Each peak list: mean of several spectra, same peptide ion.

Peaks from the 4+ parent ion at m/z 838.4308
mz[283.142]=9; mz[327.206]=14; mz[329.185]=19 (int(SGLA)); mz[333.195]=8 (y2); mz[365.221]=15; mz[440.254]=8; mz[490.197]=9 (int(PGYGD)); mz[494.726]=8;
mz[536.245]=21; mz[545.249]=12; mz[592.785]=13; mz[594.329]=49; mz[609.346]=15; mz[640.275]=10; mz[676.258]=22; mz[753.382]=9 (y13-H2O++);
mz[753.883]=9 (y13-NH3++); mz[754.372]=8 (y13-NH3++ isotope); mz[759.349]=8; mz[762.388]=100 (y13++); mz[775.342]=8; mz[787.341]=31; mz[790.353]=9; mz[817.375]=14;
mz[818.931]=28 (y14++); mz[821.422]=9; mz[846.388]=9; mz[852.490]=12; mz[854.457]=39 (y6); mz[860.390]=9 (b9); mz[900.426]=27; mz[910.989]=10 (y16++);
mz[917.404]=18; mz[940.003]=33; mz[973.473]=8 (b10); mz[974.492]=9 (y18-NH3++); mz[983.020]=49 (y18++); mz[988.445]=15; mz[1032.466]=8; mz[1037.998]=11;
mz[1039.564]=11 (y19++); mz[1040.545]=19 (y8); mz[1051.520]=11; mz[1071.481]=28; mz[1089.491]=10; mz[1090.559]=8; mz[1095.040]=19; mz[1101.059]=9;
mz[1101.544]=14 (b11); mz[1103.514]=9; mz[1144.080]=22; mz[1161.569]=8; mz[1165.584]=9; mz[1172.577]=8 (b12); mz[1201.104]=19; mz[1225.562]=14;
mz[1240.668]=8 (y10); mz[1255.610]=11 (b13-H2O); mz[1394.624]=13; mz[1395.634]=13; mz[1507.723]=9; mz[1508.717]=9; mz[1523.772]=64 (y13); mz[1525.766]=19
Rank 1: ALPGYGDGEIQATISGLALPGETVADQHKQWK
How sure: probable, 90%
PTMs: none; Chemical formula: C149H232N40O48; Organism: Escherichia coli

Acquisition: The sample is from Escherichia coli. Ions fragmented via HCD.